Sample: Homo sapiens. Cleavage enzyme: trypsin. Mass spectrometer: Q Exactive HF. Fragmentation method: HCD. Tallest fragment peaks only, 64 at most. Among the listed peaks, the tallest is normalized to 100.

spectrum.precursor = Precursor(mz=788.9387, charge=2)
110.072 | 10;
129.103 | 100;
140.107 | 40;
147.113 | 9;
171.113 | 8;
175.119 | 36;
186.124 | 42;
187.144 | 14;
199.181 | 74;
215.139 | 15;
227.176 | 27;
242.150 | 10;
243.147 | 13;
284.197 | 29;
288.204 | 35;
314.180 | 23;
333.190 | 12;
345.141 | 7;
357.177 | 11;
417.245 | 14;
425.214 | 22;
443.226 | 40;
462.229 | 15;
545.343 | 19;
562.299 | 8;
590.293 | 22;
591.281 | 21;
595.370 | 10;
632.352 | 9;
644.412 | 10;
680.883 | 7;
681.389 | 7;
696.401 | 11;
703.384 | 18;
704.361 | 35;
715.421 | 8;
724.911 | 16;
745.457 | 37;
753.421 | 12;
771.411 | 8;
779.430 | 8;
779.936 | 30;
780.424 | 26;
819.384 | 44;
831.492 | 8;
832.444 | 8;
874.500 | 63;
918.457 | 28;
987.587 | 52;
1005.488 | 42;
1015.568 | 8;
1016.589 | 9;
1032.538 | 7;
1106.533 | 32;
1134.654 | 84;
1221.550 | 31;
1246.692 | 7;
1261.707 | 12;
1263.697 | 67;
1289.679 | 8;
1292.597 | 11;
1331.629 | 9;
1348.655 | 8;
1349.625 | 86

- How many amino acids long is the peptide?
  It contains 14 residues.

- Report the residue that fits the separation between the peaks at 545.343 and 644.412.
  Measured gap 99.069 versus residue mass 99.068: a match to valine (V).

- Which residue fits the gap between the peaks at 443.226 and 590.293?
  Difference 147.067, in line with phenylalanine (F) (residue mass 147.068).

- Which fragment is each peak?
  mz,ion
175.12,y1 +R
288.20,y2 +L
417.25,y3 +E
545.34,y4 +K
644.41,y5 +V
745.46,y6 +T
874.50,y7 +E
987.59,y8 +L
1134.65,y9 +F
1263.70,y10 +E
632.35,y10 2+
696.40,y11 2+ +K
724.91,y12 2+ +G
753.42,y13 2+ +G
314.18,b4
443.23,b5 +E
590.29,b6 +F
703.38,b7 +L
1032.54,b10 +ETV
1289.68,b12 +KE
425.21,b5-H2O
562.30,a6
779.94,parent-H2O 2+
780.42,parent-NH3 2+
186.12,internal GK
243.15,internal GGK

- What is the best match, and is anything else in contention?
  AGGKEFLETVKELR
Estimated confidence: confident
Next best: nothing close
Likely co-fragmented peptide: ILGADTSVDLEETGR, charge 2, m/z 788.40; its peaks: b2 227.18, b3 284.20, y3 333.19, y4 462.23, y6 704.36, y7 819.38, y8 918.46, y9 1005.49, y10 1106.53, y12 1292.60, y13 1349.63